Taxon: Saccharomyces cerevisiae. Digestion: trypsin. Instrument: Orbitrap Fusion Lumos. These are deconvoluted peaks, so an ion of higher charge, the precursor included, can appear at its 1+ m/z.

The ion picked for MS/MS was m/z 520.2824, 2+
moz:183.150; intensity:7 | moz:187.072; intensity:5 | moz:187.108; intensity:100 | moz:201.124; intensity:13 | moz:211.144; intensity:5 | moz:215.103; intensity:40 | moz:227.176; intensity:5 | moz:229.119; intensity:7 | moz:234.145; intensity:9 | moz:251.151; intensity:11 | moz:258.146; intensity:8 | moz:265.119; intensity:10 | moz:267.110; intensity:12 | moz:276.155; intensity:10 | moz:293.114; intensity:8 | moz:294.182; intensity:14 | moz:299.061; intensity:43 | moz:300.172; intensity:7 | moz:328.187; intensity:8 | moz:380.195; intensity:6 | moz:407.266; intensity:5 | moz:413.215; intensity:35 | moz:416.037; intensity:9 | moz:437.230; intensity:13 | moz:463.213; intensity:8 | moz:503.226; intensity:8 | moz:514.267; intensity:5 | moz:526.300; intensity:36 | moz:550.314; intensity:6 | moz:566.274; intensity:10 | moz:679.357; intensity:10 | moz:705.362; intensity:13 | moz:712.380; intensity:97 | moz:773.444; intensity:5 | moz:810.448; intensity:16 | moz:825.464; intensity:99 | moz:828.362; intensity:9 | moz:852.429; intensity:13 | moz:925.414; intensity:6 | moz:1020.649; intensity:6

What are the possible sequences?
- DVIWLHEK - 99%

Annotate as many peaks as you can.
276.155 -> y2 | 413.215 -> y3 | 526.300 -> y4 | 712.380 -> y5 | 825.464 -> y6 | 215.103 -> b2 | 328.187 -> b3 | 514.267 -> b4 | 258.146 -> y2-H2O | 187.108 -> a2 | 251.151 -> int(LH) | 267.110 -> int(HE) | 300.172 -> int(IW) | 380.195 -> int(LHE) | 437.230 -> int(WLH) | 550.314 -> int(IWLH) | 566.274 -> int(WLHE)

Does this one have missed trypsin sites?
The peptide contains none.